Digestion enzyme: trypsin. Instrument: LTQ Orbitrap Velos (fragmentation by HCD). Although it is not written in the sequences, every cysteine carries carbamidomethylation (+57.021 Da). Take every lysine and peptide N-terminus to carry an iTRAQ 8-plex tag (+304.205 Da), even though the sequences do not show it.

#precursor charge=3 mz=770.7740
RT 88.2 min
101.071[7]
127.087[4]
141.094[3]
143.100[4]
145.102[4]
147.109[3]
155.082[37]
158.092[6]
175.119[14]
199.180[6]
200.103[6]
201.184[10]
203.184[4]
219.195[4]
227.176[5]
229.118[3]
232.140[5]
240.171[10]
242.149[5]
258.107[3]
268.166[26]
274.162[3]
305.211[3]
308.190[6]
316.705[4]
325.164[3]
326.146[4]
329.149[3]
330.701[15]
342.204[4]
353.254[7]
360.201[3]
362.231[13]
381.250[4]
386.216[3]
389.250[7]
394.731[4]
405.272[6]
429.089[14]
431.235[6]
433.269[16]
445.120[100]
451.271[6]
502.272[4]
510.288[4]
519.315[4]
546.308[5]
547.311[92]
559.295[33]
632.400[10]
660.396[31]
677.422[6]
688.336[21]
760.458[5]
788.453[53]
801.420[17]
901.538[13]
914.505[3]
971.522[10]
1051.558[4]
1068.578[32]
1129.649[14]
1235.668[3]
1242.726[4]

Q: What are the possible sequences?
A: GANIQLLDLPGIIEGAAQGR
Match probability: 99%

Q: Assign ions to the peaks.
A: Q immonium (101.071); int. PG-CO (127.087); int. PG (155.082); y1-NH3 (158.092); y1 (175.119); int. LL-CO (199.180); int. AQ (200.103); int. LL (227.176); int. LD (229.118); y2 (232.140); int. IQ (242.149); int. EGA (258.107); int. LPG (268.166); whole tag (305.211); int. EGAA (329.149); int. LLD (342.204); y3 (360.201); b1 (362.231); int. LPGI (381.250); a2 (405.272); y4 (431.235); b2 (433.269); y5 (502.272); int. PGIIE (510.288); a3 (519.315); b3 (547.311); y6 (559.295); a4 (632.400); b4 (660.396); y7 (688.336); a5 (760.458); b5 (788.453); y8 (801.420); b6 (901.538); y9 (914.505); y10 (971.522); y11-NH3 (1051.558); y11 (1068.578); b8 (1129.649); b9 (1242.726)

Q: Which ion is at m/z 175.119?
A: m/z 175.119 is assigned as y1, that is, the last residue (R), charge 1+.

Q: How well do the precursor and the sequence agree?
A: The calculated value is m/z 770.7743, and the resulting error is -0.4 ppm.

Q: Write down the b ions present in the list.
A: b1, b2, b3, b4, b5, b6, b8 and b9.